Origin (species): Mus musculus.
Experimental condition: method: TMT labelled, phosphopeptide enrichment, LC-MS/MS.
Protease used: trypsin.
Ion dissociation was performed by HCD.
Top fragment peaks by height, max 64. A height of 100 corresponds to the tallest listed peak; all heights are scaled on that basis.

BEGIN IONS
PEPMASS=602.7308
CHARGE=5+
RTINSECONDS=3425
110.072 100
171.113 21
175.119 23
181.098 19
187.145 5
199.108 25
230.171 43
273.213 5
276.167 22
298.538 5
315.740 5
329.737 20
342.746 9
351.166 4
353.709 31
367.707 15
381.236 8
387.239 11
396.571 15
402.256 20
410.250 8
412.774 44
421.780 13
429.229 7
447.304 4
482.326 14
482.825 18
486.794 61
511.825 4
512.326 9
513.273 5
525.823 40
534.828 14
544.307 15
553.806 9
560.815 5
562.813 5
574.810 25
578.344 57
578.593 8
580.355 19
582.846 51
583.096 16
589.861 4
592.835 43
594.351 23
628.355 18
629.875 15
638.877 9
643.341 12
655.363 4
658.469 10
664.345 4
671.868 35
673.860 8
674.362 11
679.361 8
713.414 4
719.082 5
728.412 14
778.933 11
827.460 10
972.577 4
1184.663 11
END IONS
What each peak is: Imm-H (110.072), int. PT-28 (171.113), y1 (175.119), int. PT-18 (181.098), int. PT (199.108), whole tag (230.171), a1 (273.213), b2^2+ (329.737), b4-98^2+ (412.774), b7^3+ (429.229), y7^2+ (486.794), b6-98^2+ (525.823), y8^2+ (544.307), b6^2+ (574.810), y9^2+ (592.835), b7-98^2+ (594.351), y10^2+ (628.355), b8-98^2+ (629.875), b7^2+ (643.341), b2 (658.469), y11^2+ (671.868), y12^2+ (728.412), y13^2+ (778.933), y14^2+ (827.460), y7 (972.577), y9 (1184.663)
Candidates, best first:
1. [TMT6plex]-AK[TMT6plex]PS[Phospho]PEHAPTISAPDASGPQK[TMT6plex]R, probability 99%
Mods: a TMT 6/10/11-plex tag on the N-terminus, a TMT 6/10/11-plex tag on K2, phosphorylation on S4 and a TMT 6/10/11-plex tag on K21
Molecular formula: C120[13C]12H217N33[15N]3O41P
Monoisotopic mass: 3008.6053 Da
Precursor error: +4.1 ppm
Matched intensity: 59%
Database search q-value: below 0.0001
Organism: Mus musculus